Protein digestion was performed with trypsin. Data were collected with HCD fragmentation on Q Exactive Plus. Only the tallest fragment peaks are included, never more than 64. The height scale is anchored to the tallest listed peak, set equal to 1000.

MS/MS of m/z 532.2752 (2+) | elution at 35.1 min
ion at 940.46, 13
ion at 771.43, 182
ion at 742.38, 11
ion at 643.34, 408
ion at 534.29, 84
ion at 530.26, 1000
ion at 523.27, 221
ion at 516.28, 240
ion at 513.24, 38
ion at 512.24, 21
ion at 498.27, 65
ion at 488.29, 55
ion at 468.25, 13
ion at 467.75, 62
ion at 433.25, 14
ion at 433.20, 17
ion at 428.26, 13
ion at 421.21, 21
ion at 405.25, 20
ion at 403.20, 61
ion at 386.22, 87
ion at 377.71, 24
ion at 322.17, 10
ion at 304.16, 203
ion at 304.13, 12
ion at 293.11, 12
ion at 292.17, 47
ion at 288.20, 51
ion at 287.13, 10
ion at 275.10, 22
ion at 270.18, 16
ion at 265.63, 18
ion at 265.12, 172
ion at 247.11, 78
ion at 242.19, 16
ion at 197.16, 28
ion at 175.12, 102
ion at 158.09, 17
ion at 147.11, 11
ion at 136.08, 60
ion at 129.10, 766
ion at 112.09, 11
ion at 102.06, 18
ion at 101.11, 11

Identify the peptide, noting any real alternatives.
EYKLPEER
Match confidence: firm, 99%

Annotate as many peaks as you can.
[(101.11, "K immonium"), (102.06, "a1"), (112.09, "R-NH3 immonium"), (136.08, "Y immonium"), (158.09, "y1-NH3"), (175.12, "y1"), (242.19, "internal KL"), (265.12, "a2"), (265.63, "y4 2+"), (275.10, "b2-H2O"), (287.13, "y2-NH3"), (292.17, "internal YK"), (293.11, "b2"), (304.16, "y2"), (322.17, "y5 2+"), (377.71, "y6-NH3 2+"), (386.22, "y6 2+"), (403.20, "b3-H2O"), (405.25, "internal YKL"), (421.21, "b3"), (467.75, "y7 2+"), (512.24, "y4-H2O"), (516.28, "b4-H2O"), (523.27, "precursor-H2O 2+"), (530.26, "y4"), (534.29, "b4"), (643.34, "y5"), (742.38, "b6-H2O"), (771.43, "y6")]

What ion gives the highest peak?
What appears at m/z 530.26 is y4, namely the last 4 residues (PEER), charge 1+.

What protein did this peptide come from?
Probable alanine--tRNA ligase, chloroplastic (AXG93_1864s1150, A0A176WPA5), residues 196 to 203 (not unique: other genes encoding it, 1).

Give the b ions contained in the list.
b2, b3 and b4.